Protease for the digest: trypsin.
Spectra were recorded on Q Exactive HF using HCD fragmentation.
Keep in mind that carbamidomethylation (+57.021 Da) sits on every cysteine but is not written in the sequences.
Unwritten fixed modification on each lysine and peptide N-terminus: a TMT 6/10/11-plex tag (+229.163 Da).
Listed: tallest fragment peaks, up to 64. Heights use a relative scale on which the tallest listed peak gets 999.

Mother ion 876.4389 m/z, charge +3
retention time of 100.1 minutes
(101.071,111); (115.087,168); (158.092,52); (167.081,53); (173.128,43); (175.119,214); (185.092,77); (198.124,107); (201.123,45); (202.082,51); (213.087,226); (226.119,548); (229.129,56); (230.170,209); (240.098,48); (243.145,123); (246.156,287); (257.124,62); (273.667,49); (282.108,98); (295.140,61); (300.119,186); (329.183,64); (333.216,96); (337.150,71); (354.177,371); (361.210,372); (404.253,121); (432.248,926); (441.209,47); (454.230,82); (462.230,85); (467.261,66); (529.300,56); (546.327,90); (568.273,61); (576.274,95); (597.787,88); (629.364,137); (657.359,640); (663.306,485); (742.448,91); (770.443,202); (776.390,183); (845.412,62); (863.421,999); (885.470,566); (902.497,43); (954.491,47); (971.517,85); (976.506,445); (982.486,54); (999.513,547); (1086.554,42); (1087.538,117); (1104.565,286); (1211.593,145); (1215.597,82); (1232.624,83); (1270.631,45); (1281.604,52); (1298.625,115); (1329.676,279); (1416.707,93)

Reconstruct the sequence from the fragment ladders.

The neutral mass is 2626.295 Da for the 3+ precursor at m/z 876.4389.

From a start of water plus a proton (19.018), the y ions read from the C-terminal end:
y1 175.119: +156.101 = R
y2 246.156: +71.037 = A
y4 462.230: +216.074 = a gap that fits D + T, or E + S (order open)
y5 576.274: +114.044 = N
y6 663.306: +87.032 = S
y7 776.390: +113.084 = L/I
y8 863.421: +87.031 = S
y9 976.506: +113.085 = L/I
y10 1104.565: +128.059 = Q
y11 1232.624: +128.059 = Q
y12 1329.676: +97.052 = P
y13 1416.707: +87.031 = S
Last y ion to MH+: 1210.60 = an unassigned stretch

b series, read from the N-terminus, starting from a proton (1.007):
b1 361.210: +360.203 = M with the terminal +229.16
b2 432.248: +71.038 = A
b3 529.300: +97.052 = P
b4 657.359: +128.059 = Q
b5 770.443: +113.084 = L/I
b6 885.470: +115.027 = D
b7 999.513: +114.043 = N
b9 1211.593: +212.080 = a gap that fits D + P (order open)
b10 1298.625: +87.032 = S

Sequence with mass gaps: MAPQLDN[212.080 Da]SPQQLSLSN[216.074 Da]AR. L is written for L/I.

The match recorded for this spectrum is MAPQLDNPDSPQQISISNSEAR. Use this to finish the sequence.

PD accounts for the 212.080 gap (calc. 212.080).
SE accounts for the 216.074 gap (calc. 216.075).
Whole peptide: calculated 2626.286 Da, measured 2626.295.

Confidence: 0.99
Assigned peaks: 101.071 is imm. Q; 158.092 is y1-NH3; 167.081 is int(SP-H2O); 173.128 is int(IS-CO); 175.119 is y1; 185.092 is int(SP); 198.124 is int(PQ-CO); 201.123 is int(IS); 202.082 is int(SN); 213.087 is int(PD); 226.119 is int(PQ); 229.129 is y2-NH3; 230.170 is cleaved tag; 246.156 is y2; 257.124 is int(QQ); 282.108 is int(PDS-H2O); 300.119 is int(PDS); 329.183 is int(QIS); 333.216 is a1; 354.177 is int(PQQ); 361.210 is b1; 404.253 is a2; 432.248 is b2; 441.209 is int(SPQQ); 454.230 is int(PQLD); 462.230 is y4; 467.261 is int(PQQI); 529.300 is b3; 568.273 is int(PQLDN); 576.274 is y5; 629.364 is a4; 657.359 is b4; 663.306 is y6; 742.448 is a5; 770.443 is b5; 776.390 is y7; 845.412 is y8-H2O; 863.421 is y8; 885.470 is b6; 971.517 is a7; 976.506 is y9; 982.486 is b7-NH3; 999.513 is b7; 1086.554 is y10-H2O; 1087.538 is y10-NH3; 1104.565 is y10; 1211.593 is b9; 1215.597 is y11-NH3; 1232.624 is y11; 1270.631 is a10; 1281.604 is b10-NH3; 1298.625 is b10; 1329.676 is y12; 1416.707 is y13